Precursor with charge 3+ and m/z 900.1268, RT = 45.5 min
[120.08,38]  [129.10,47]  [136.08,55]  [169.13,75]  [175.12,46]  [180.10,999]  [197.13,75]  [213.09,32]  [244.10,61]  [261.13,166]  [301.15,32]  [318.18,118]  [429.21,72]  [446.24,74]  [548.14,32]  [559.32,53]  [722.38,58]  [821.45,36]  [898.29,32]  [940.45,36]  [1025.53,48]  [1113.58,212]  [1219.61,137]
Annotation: 318.18 = y3+ | 446.24 = y4+ | 559.32 = y5+ | 722.38 = y6+ | 821.45 = y7+ | 1113.58 = y19++ | 1219.61 = y21++ | 261.13 = b2+ | 129.10 = y1-H2O+ | 301.15 = y3-NH3+ | 429.21 = y4-NH3+ | 197.13 = b2-CH4SO+ | 213.09 = int. PD | 120.08 = imm. F | 136.08 = imm. Y
Matches: {"LM[Oxidation]PDPEEVRKLAYDGFVYIQNGK": "90%"}
Formula: C122H188N30O37S
Calculated monoisotopic mass: 2697.3472 Da
Precursor mass error: +4.2 ppm
Share of listed intensity explained: 48%
Bonds covered: 7 of 22
Precursor neutral mass: 2697.359 Da
Stretches of unproven order: L1-M2, P3-D4, P5-F16, N21-K23

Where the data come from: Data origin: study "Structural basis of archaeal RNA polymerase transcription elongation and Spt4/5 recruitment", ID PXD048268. This sample is of Pyrococcus furiosus origin. Sample details: material: His-tag affinity eluate from cell lysate; genotype: His-tagged rpoD (RNA polymerase subunit D); treatment: pulldown bait: His-tagged RNA polymerase; time: 12 hours growth; medium: half-strength SME with yeast extract, peptone, pyruvate; setting: 95 °C, anaerobic. Digest: trypsin. The spectra were recorded on Q Exactive HF.